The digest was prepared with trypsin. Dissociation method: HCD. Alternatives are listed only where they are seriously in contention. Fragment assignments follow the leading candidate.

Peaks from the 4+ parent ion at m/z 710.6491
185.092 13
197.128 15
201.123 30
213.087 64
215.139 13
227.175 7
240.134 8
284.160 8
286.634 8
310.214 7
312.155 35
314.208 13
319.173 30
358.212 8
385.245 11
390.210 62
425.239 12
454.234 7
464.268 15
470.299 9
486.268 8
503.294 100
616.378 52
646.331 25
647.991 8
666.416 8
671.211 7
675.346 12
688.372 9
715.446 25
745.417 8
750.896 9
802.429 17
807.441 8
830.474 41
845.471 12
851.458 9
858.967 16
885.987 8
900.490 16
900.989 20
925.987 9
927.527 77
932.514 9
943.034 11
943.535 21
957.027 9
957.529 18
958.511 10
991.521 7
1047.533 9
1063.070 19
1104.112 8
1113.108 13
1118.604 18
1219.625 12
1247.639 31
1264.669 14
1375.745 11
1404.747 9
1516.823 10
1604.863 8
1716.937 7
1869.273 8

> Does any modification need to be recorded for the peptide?
No reportable modification.

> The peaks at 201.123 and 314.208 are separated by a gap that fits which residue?
A difference of 113.085 is observed; it matches leucine or isoleucine (L/I), residue mass 113.084.

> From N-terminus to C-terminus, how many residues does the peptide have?
Residues: 25.

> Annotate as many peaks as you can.
PD-CO internal 185.092, PV internal 197.128, b2 201.123, PD internal 213.087, IL internal 227.175, LPV internal 310.214, VPD internal 312.155, b3 314.208, y3 319.173, b4 385.245, y4 390.210, DLPV internal 425.239, y9++ 464.268, KLDL internal 470.299, y5-NH3 486.268, y5 503.294, y6 616.378, b11++ 688.372, y7 715.446, b13++ 802.429, y8 830.474, b14++ 858.967, y9 927.527, b8 932.514, b16++ 957.027, b16++ iso1 957.529, b18++ 1063.070, b9 1118.604, b10 1247.639, b11 1375.745, b14 1716.937

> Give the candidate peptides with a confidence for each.
SILAIDRYWEKLDLPVPDVILAGSR
ID confidence: firm, 99%